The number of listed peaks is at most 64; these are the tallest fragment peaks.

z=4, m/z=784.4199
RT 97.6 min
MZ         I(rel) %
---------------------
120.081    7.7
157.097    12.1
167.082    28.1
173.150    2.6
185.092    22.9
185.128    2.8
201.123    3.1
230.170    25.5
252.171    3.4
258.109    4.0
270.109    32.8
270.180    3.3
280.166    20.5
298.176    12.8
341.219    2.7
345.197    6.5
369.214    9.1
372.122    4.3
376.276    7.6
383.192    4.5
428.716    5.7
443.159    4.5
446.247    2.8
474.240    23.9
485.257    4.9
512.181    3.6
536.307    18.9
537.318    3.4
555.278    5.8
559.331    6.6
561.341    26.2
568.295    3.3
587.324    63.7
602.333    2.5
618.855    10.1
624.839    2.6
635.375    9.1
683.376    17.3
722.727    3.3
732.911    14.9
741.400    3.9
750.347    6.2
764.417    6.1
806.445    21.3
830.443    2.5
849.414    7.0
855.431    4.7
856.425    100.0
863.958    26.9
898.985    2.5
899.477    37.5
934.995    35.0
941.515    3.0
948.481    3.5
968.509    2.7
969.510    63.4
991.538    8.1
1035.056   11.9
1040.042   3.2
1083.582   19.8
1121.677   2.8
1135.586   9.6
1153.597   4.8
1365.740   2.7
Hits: {"(tmt)-DELPGDLPSLAADFVEDK(tmt)EVC(cam)K(tmt)": 0.99}
Mods: a TMT 6/10/11-plex tag on the N-terminus, a TMT 6/10/11-plex tag on K18, carbamidomethylation on C21 and a TMT 6/10/11-plex tag on K22
Formula: C130[13C]12H227N28[15N]3O45S
Share of listed intensity explained: 91%
Backbone bonds with an ion: 20 of 21
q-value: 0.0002
Protein match: Albumin (ALB, P49822)
Organism: Canis lupus
Neutral mass: 3133.650 Da
Residues the ladder does not order: P4-G5
Interpreted peaks: 120.081 [Imm-F], 157.097 [internal PS-CO], 167.082 [internal PS-H2O], 185.092 [internal PS], 185.128 [internal LA], 201.123 [internal SL], 230.170 [whole tag], 258.109 [internal AAD], 270.109 [internal PGD], 280.166 [internal LPS-H2O], 298.176 [internal LPS], 345.197 [b1], 369.214 [internal PSLA], 376.276 [y1], 383.192 [internal LPGD], 446.247 [a2], 474.240 [b2], 536.307 [y2], 555.278 [internal PSLAAD], 559.331 [a3], 561.341 [y5 2+], 587.324 [b3], 602.333 [internal EDK(tmt)], 618.855 [y6 2+], 635.375 [y3], 683.376 [y7 2+], 722.727 [y15 3+], 732.911 [y8 2+], 741.400 [b5], 764.417 [y4], 806.445 [y9 2+], 856.425 [b6], 863.958 [y10 2+], 899.477 [y11 2+], 934.995 [y12 2+], 941.515 [a7], 969.510 [b7], 991.538 [y13 2+], 1035.056 [y14 2+], 1083.582 [y15 2+], 1121.677 [y5], 1135.586 [b9-H2O], 1153.597 [b9], 1365.740 [y7]

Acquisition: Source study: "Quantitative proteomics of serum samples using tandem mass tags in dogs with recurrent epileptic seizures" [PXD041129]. Derived from Canis lupus. Serum proteomes of dogs were compared across four groups: healthy controls, idiopathic epilepsy with antiepileptic medication, idiopathic epilepsy without medication, and structural epilepsy. Samples were labeled with TMT six-plex and pooled with an internal standard. The sample: material: serum. Protease used: trypsin. The instrument was Q Exactive.